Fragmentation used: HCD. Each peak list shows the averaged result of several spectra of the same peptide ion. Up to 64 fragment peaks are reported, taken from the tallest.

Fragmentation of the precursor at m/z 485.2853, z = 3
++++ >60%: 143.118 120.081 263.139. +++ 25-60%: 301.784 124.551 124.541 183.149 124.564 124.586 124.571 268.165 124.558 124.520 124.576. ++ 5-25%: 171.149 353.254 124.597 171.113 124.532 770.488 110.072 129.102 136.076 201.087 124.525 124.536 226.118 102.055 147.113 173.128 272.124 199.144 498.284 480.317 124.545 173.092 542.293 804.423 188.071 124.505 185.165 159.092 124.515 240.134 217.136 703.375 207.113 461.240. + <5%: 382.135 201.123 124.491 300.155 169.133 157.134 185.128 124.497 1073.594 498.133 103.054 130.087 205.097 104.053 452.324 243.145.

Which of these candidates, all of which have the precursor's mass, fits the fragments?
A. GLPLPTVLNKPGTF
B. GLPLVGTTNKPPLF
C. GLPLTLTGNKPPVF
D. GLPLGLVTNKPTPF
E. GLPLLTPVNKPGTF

D.

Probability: 0.99
Explained peaks:
m/z 120.08: immonium F
m/z 143.12: a2+
m/z 171.11: b2+
m/z 263.14: y2+
m/z 268.17: b3+
m/z 461.24: y4+
m/z 480.32: int(PLGLV)
m/z 703.38: y6+
m/z 804.42: y7+
m/z 1073.59: y10+